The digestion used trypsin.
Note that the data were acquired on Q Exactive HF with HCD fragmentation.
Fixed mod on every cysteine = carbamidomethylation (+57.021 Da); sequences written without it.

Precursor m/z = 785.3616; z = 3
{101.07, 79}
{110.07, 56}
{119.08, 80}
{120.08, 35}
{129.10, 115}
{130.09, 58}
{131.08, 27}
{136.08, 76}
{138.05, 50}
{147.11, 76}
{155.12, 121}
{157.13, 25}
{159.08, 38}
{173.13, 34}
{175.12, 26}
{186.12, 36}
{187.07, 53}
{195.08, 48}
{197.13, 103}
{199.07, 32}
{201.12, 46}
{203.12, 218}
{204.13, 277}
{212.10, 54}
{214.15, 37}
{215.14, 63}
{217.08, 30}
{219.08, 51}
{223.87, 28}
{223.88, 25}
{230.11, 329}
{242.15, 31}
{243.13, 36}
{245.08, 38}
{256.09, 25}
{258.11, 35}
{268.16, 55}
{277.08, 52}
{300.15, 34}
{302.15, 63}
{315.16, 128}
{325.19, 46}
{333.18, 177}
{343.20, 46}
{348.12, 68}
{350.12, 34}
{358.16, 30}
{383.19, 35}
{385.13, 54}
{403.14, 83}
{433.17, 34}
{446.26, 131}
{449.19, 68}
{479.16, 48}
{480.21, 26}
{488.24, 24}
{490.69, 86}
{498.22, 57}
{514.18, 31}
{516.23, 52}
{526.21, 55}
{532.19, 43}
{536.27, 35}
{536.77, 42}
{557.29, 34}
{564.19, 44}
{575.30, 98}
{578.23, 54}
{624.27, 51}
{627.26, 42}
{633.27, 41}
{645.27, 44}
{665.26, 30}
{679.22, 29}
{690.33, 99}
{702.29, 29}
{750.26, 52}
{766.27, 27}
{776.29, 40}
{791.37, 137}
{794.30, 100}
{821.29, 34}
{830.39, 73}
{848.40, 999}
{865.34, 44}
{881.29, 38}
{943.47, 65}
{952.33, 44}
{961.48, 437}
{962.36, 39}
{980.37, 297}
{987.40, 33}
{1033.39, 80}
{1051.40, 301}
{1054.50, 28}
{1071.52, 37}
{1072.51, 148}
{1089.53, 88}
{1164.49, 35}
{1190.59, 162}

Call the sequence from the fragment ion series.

The precursor is at m/z 785.3616, its charge is 3+, and its neutral mass is 2353.063 Da.

We read the y series from the C-terminus, starting from water plus a proton (19.018):
y1 147.11: +128.09 = K
y2 204.13: +57.02 = G
y3 333.18: +129.05 = E
y4 446.26: +113.08 = L/I
y5 575.30: +129.04 = E
y6 690.33: +115.03 = D
y7 791.37: +101.04 = T
y8 848.40: +57.03 = G
y9 961.48: +113.08 = L/I
y10 1089.53: +128.05 = Q
y11 1190.59: +101.06 = T
What remains between the final y ion and the whole peptide (MH+)? 1163.48 = a stretch that the mass alone does not identify

The b-ion series, read from the N-terminus, with a start of 1.007 (one proton):
b 302.15: +301.14 = a stretch that the mass alone does not identify
b 449.19: +147.04 = M(+15.99)
b 578.23: +129.04 = E
b 665.26: +87.03 = S
b 794.30: +129.04 = E
b 865.34: +71.04 = A
b 980.37: +115.03 = D
b 1051.40: +71.03 = A
b 1164.49: +113.09 = L/I

From these steps alone: [301.14]M(+15.99)ESEADALTQLGTDELEGK. Leu and Ile weigh the same, so both are written L.

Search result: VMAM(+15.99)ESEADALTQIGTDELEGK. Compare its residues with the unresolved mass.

VMA accounts for the 301.14 gap (calc. 301.146).
Total: 2353.067 Da calculated, 2353.063 Da from the precursor.

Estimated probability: 0.95
Peak labels: {"y8": 848.40, "y9": 961.48, "internal TQ": 230.11, "b10": 1051.40, "b9": 980.37, "y2": 204.13, "a2": 203.12, "y3": 333.18, "y11": 1190.59, "y10-NH3": 1072.51, "y7": 791.37, "y4": 446.26, "y3-H2O": 315.16, "y1-H2O": 129.10, "internal LT-H2O": 197.13, "b7": 794.30, "y6": 690.33, "y5": 575.30, "y10": 1089.53, "internal SEAD": 403.14, "b10-H2O": 1033.39, "imm. Q": 101.07, "y1": 147.11, "y8-H2O": 830.39, "b4": 449.19, "internal AM(+15.99)E": 348.12, "y9-H2O": 943.47, "b3": 302.15, "internal LT": 215.14, "y1-NH3": 130.09, "b5": 578.23, "internal TQ-H2O": 212.10, "internal AD": 187.07, "internal M(+15.99)E": 277.08, "internal AM(+15.99)": 219.08, "internal MAM(+15.99)E": 479.16, "internal LTQ-H2O": 325.19, "internal LTQ": 343.20, "b8": 865.34, "y10-H2O++ M+1": 536.77, "b7-H2O": 776.29, "b9-H2O": 962.36, "internal DE": 245.08, "internal GT": 159.08, "internal QI-CO": 214.15, "y10-H2O": 1071.52, "y2-H2O": 186.12, "internal EL": 243.13, "y10-H2O++": 536.27, "internal ADA": 258.11, "b11": 1164.49, "y5-H2O": 557.29, "internal DAL": 300.15, "internal MAM(+15.99)": 350.12, "internal ES-H2O": 199.07, "internal QI": 242.15, "internal DEL": 358.16, "b6": 665.26, "internal ES": 217.08, "internal GT-CO": 131.08}